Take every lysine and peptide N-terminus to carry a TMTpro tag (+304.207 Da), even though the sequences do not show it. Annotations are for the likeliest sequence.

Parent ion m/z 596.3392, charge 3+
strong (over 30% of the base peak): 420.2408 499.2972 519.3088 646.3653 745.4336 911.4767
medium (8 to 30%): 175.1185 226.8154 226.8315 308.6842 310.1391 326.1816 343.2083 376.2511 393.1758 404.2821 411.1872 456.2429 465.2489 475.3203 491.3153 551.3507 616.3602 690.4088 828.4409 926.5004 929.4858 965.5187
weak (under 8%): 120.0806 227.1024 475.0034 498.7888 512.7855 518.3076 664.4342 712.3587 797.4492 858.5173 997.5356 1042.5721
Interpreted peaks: immonium F 120.0806; y(1) 175.1185; internal PPD 310.1391; y(3)-NH3 326.1816; y(3) 343.2083; internal PPDT 411.1872; b(1) 420.2408; a(2) 491.3153; y(5) 499.2972; b(2) 519.3088; b(3) 616.3602; y(6) 646.3653; y(7) 745.4336; b(5) 828.4409; y(8) 858.5173; b(6)-H2O 911.4767; b(6) 929.4858; b(7) 1042.5721
Hits:
1) DVPPDTIVFGVPAR - 0.99
Modifications: only the fixed ones; Chemical formula: C76[13C]7H132N18[15N]2O23; Precursor error: +0.4 ppm; Share of listed intensity explained: 66%; Cleavages seen: 10 of 13; From protein: Hexapeptide transferase family protein (Bd1684, Q6MMF0); Residues: 196-209; Species: Bdellovibrio bacteriovorus; Observed mass: 1785.996 Da

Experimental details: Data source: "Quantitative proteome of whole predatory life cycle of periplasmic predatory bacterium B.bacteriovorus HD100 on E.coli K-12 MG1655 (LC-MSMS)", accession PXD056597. The biological material was derived from Bdellovibrio bacteriovorus HD100. Recorded for this sample: strain: HD100 and K-12 MG1655; material: cell pellet; genotype: wild type; medium: Ca/HEPES buffer. Protein digestion was performed with trypsin. Spectrometer: Orbitrap Fusion Lumos.